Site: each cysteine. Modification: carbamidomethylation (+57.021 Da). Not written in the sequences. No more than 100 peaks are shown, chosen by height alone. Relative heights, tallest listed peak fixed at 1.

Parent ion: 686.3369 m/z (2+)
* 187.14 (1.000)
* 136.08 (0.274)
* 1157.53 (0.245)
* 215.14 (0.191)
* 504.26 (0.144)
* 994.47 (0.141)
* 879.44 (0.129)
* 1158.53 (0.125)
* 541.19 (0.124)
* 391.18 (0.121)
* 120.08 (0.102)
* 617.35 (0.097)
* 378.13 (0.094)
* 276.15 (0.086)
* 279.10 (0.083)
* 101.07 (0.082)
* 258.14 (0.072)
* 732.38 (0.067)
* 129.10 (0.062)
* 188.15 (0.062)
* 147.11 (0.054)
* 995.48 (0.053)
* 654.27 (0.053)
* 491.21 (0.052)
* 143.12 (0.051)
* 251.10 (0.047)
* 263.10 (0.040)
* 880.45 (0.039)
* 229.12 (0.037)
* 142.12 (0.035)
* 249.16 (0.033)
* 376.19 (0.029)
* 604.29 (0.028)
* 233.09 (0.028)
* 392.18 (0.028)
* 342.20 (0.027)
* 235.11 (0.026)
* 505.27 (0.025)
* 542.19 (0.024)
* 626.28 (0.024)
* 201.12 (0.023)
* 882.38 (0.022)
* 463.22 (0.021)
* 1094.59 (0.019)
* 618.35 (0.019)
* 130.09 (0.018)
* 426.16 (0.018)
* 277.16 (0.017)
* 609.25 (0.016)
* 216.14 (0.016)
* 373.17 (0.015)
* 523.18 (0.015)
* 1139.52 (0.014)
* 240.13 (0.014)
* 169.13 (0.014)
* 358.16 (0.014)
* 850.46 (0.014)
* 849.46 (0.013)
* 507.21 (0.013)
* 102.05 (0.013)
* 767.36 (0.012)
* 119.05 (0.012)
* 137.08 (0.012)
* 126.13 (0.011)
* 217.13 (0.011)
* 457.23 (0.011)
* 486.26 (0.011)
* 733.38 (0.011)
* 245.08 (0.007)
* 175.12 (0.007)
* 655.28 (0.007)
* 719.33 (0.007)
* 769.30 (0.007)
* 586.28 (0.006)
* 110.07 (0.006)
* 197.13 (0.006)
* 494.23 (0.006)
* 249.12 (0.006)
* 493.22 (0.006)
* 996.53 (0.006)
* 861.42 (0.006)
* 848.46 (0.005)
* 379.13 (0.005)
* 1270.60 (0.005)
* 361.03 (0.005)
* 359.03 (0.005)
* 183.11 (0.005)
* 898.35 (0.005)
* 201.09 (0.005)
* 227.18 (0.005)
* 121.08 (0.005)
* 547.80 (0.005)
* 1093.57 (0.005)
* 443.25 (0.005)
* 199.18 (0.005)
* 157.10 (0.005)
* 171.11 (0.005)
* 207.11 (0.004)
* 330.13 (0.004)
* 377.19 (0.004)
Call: TLYDFDILDEK
Estimated confidence: high
Intensity explained: 86%; Protein: Eukaryotic translation initiation factor 5 (MEDL_11671, A0A8S3QMP5); Observed mass: 1370.659 Da; Residues the ladder does not order: none
Ions assigned: 102.05 (immonium E); 120.08 (immonium F); 121.08 (immonium F isotope); 129.10 (y1-H2O); 130.09 (y1-NH3); 136.08 (immonium Y); 137.08 (immonium Y isotope); 147.11 (y1); 187.14 (a2); 188.15 (a2 isotope); 197.13 (b2-H2O); 199.18 (int IL-CO); 201.12 (int DI-CO); 215.14 (b2); 216.14 (b2 isotope); 227.18 (int IL); 229.12 (int DI); 235.11 (int DF-CO); 245.08 (int DE); 249.16 (int LY-CO); 251.10 (int YD-CO); 258.14 (y2-H2O); 263.10 (int DF); 276.15 (y2); 277.16 (int LY); 279.10 (int YD); 342.20 (int DIL); 358.16 (int LDE); 373.17 (y3-H2O); 376.19 (int FDI); 377.19 (int FDI isotope); 378.13 (int DFD); 379.13 (int DFD isotope); 391.18 (y3); 392.18 (y3 isotope); 426.16 (int YDF); 457.23 (int DILD); 486.26 (y4-H2O); 491.21 (int DFDI); 493.22 (b4); 504.26 (y4); 505.27 (y4 isotope); 541.19 (int YDFD); 542.19 (int YDFD isotope); 617.35 (y5); 618.35 (y5 isotope); 732.38 (y6); 733.38 (y6 isotope); 879.44 (y7); 880.45 (y7 isotope); 994.47 (y8); 995.48 (y8 isotope); 1139.52 (y9-H2O); 1157.53 (y9); 1158.53 (y9 isotope); 1270.60 (y10)

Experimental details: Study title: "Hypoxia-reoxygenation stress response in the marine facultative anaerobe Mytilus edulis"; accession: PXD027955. Species of origin: Mytilus edulis. Experimental condition: material: digestive gland mitochondria; extract: phosphoprotein enrichment; treatment: normoxic control. The protease here was trypsin. The instrument used was Q Exactive.